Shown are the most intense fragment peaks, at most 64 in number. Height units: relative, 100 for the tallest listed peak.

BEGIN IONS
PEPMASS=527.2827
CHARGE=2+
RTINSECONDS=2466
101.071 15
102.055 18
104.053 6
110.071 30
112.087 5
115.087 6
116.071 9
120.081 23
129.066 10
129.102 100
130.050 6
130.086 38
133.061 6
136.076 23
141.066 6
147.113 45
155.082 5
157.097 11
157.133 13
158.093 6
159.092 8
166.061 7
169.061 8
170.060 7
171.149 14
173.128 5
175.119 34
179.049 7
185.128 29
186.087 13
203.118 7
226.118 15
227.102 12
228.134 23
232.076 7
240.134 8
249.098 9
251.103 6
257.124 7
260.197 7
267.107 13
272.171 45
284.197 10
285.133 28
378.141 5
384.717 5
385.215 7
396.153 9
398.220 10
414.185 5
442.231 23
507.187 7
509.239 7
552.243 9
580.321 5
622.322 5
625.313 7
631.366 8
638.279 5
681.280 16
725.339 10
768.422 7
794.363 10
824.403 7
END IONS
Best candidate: GVEHEELLK
Confidence: 0.99
Elemental formula: C46H76N12O16
Calculated mass: 1052.5502 Da
Mass error: +0.6 ppm
Share of listed intensity explained: 37%
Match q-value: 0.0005
Measured neutral mass: 1052.551 Da
Order not fixed by the main ion series: G1-V2
Matched peaks: a2 129.102, y1 147.113, y1-NH3 130.086, H immonium 110.071, E immonium 102.055, b6 681.280, b2 157.097, b7 794.363, internal-EHE 396.153, b5 552.243, y5 631.366, internal-HEEL 509.239, y2 260.197, y6 768.422, y6^2 384.717, internal-EHE-H2O 378.141

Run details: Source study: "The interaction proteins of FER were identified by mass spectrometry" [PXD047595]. Organism of origin: Arabidopsis thaliana. The sample: genotype: FER-GFP transgenic; treatment: FER-GFP pull-down. Proteolysis: trypsin. MS/MS on Q Exactive Plus, fragmentation by HCD.